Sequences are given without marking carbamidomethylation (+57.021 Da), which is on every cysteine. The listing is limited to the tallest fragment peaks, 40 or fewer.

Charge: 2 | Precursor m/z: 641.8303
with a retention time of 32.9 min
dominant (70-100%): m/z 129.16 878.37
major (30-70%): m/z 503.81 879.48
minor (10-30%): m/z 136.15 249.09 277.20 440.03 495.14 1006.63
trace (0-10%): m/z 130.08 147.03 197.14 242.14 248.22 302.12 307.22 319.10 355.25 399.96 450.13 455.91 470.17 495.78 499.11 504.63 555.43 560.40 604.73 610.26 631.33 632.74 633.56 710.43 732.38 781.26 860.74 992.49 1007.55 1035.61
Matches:
1. YLKPAMEAMTK	99%
PTMs: none
Theoretical neutral mass: 1281.6461 Da
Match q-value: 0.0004
Taxon: Methylorubrum extorquens
Fragment ions: 129.16 (y1-H2O); 147.03 (y1); 248.22 (y2); 249.09 (a2); 277.20 (b2); 440.03 (y8 2+); 450.13 (y4); 495.14 (y9-H2O 2+); 503.81 (y9 2+); 555.43 (b5-H2O); 710.43 (y6); 781.26 (y7); 878.37 (y8); 879.48 (y8 isotope); 1006.63 (y9); 1035.61 (b9)

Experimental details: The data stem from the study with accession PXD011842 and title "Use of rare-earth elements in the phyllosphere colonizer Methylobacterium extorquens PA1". This sample is of Methylorubrum extorquens PA1 origin. Experimental condition: strain: PA1; material: bacterial cells. Cleavage enzyme: trypsin. The mass spectrometer used was Orbitrap Fusion, with HCD as the fragmentation method. Expect fragment mass errors of up to 0.5 m/z.